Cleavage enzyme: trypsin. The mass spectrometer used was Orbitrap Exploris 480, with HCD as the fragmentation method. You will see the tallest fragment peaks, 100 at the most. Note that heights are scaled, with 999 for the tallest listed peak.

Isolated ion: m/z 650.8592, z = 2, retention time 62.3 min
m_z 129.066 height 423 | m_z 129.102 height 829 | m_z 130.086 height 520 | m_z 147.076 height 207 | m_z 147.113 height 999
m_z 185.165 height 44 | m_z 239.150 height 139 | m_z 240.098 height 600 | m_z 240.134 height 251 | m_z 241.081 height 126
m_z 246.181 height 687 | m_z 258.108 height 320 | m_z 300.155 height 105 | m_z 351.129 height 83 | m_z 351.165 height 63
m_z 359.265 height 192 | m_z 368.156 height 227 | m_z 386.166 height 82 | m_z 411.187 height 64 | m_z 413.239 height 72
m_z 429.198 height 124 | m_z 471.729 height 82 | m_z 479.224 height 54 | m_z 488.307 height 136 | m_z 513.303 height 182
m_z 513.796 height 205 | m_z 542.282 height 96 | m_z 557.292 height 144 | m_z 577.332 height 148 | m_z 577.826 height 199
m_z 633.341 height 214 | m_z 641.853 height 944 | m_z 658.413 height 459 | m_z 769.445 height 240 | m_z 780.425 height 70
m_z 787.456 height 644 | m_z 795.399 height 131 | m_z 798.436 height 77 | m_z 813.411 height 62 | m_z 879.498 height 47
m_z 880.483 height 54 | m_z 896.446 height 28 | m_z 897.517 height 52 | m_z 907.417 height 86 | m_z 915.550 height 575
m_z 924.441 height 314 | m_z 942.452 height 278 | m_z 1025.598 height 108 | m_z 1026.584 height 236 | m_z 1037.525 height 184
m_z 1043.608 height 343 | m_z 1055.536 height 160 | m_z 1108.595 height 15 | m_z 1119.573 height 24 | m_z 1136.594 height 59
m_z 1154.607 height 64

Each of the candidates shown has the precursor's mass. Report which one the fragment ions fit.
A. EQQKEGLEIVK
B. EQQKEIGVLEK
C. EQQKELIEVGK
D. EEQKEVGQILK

Option A. Per candidate, the matched b and y ions number 15 for A, 10 for B, 8 for C and 2 for D.

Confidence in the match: confident, 99%
What each peak is: 129.102 -> y1-H2O | 130.086 -> y1-NH3 | 147.113 -> y1 | 240.098 -> b2-H2O | 241.081 -> b2-NH3 | 246.181 -> y2 | 258.108 -> b2 | 300.155 -> int. EGL | 359.265 -> y3 | 368.156 -> b3-H2O | 386.166 -> b3 | 413.239 -> int. GLEI | 429.198 -> int. EGLE | 471.729 -> b8++ | 488.307 -> y4 | 513.303 -> y9-H2O++ | 513.796 -> y9-NH3++ | 577.332 -> y10-H2O++ | 577.826 -> y10-NH3++ | 641.853 -> prec-H2O++ | 658.413 -> y6 | 769.445 -> y7-H2O | 787.456 -> y7 | 795.399 -> b7-H2O | 813.411 -> b7 | 915.550 -> y8 | 924.441 -> b8-H2O | 942.452 -> b8 | 1025.598 -> y9-H2O | 1026.584 -> y9-NH3 | 1037.525 -> b9-H2O | 1043.608 -> y9 | 1055.536 -> b9 | 1136.594 -> b10-H2O | 1154.607 -> b10